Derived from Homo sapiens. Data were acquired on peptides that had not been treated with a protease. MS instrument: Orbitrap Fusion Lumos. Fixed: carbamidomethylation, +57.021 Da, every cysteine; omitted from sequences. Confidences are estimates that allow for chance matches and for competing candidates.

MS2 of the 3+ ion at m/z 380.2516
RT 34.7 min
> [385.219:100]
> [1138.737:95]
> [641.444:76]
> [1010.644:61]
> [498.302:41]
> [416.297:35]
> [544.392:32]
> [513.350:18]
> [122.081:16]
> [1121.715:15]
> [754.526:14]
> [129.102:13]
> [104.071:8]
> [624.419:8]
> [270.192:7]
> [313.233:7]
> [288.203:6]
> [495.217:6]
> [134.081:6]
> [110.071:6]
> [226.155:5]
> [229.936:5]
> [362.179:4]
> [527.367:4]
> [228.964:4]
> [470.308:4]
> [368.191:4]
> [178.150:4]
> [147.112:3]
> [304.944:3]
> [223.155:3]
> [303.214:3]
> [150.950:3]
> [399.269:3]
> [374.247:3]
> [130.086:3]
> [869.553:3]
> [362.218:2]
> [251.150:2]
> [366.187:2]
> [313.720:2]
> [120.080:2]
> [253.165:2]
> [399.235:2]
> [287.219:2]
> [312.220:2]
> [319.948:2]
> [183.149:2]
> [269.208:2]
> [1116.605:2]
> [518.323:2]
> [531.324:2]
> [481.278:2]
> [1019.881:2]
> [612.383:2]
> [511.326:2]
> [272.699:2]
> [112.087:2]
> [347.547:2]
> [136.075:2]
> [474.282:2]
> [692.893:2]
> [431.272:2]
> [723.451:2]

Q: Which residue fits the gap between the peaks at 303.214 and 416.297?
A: A gap of 113.083 fits leucine or isoleucine (L/I), residue mass 113.084.

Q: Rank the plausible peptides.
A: RLDLPKIRK
Posterior probability: 99%

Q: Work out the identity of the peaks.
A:
- immonium R-NH3, 112.087
- y1-H2O, 129.102
- y1-NH3, 130.086
- y1, 147.112
- PK internal, 226.155
- b2-NH3, 253.165
- b2, 270.192
- y4++, 272.699
- y2, 303.214
- b3-NH3, 368.191
- parent-H2O+++, 374.247
- b3, 385.219
- y3-NH3, 399.269
- y3, 416.297
- a4, 470.308
- b4-NH3, 481.278
- b4, 498.302
- y4-NH3, 527.367
- y4, 544.392
- y5-NH3, 624.419
- y5, 641.444
- b6, 723.451
- y6, 754.526
- y7, 869.553
- parent, 1138.737

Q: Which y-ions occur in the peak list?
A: y1, y2, y3, y4, y5, y6 and y7.